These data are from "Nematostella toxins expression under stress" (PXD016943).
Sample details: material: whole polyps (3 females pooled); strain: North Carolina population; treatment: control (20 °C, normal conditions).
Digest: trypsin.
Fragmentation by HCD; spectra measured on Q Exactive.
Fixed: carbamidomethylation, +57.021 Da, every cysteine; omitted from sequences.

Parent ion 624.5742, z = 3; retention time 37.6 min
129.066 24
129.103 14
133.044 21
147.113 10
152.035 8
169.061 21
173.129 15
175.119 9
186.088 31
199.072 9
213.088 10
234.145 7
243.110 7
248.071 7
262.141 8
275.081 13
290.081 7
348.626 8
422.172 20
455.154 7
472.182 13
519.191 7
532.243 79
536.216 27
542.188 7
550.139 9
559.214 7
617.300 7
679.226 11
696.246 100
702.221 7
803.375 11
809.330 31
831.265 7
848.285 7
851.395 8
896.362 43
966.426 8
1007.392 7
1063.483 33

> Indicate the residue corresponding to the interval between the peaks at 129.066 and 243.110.
The separation is 114.044, consistent with asparagine (N) at residue mass 114.043.

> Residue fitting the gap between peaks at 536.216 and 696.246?
Subtraction gives 160.030, which matches the residue mass of cysteine (C) with carbamidomethylation (160.031).

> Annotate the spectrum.
147.113 = y1 +K, 262.141 = y2 +D, 422.172 = y3 +C, 536.216 = y4 +N, 696.246 = y5 +C, 348.626 = y5(2+), 809.330 = y6 +I, 896.362 = y7 +S, 129.066 = b2 +AG, 243.110 = b3 +N, 472.182 = b5 +ND, 559.214 = b6 +S, 848.285 = b8 +CE, 129.103 = y1-H2O, 519.191 = y4-NH3, 679.226 = y5-NH3, 1007.392 = y8-NH3, 455.154 = b5-NH3, 542.188 = b6-NH3, 702.221 = b7-NH3, 831.265 = b8-NH3, 248.071 = internal-SC, 275.081 = internal-CN, 290.081 = internal-CE, 550.139 = internal-CNCD, 133.044 = Imm-C(cam)

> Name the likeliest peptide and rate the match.
* AGNNDSCEQSICNCDK: confident

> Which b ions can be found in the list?
b2, b3, b5, b6 and b8.

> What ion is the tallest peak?
m/z 696.246 is due to y5, that is, the last 5 residues (CNCDK), charge 1+.

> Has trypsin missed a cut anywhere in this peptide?
No missed cleavages.

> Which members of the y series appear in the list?
y1, y2, y3, y4, y5, y6 and y7.